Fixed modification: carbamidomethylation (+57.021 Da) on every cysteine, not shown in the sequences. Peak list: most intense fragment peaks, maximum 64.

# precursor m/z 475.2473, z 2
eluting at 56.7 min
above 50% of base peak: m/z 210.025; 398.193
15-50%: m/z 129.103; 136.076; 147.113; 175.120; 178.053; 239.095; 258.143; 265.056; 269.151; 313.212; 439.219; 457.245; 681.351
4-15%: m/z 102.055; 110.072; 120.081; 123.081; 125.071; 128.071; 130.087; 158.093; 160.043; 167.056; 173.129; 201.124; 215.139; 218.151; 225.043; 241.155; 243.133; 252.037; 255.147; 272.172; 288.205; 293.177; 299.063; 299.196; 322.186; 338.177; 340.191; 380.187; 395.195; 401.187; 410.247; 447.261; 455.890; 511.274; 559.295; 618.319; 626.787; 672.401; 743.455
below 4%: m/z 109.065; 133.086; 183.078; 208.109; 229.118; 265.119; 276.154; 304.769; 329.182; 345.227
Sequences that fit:
- [+26.0157]-IEELYEK (0.90)
Modifications: an acetaldehyde adduct on the N-terminus | Calculated mass: 948.4804 Da | Matched intensity: 34% | Protein match: Betaine lipid synthase (BTA1, Q6DN05) | Location: 377-383 | Species: Chlamydomonas reinhardtii | Precursor neutral mass: 948.480 Da | Stretches of unproven order: I1-E2
Peak assignments:
  398.19 b3
  439.22 y3
  129.10 y1-H2O
  681.35 y5
  136.08 imm(Y)
  269.15 b2
  258.14 y2-H2O
  147.11 y1
  511.27 b4
  130.09 y1-NH3
  241.16 a2
  380.19 b3-H2O
  102.06 imm(E)
  276.15 y2

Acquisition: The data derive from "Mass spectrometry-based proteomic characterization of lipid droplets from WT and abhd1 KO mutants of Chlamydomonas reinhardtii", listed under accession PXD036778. Sample species: Chlamydomonas reinhardtii. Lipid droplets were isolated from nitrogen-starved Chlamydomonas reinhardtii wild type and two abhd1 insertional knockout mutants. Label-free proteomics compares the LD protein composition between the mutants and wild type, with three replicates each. Conditions of this sample: material: isolated lipid droplets; treatment: nitrogen starvation; genotype: abhd1-2 knockout. The sample was digested using trypsin. Instrument | Q Exactive HF.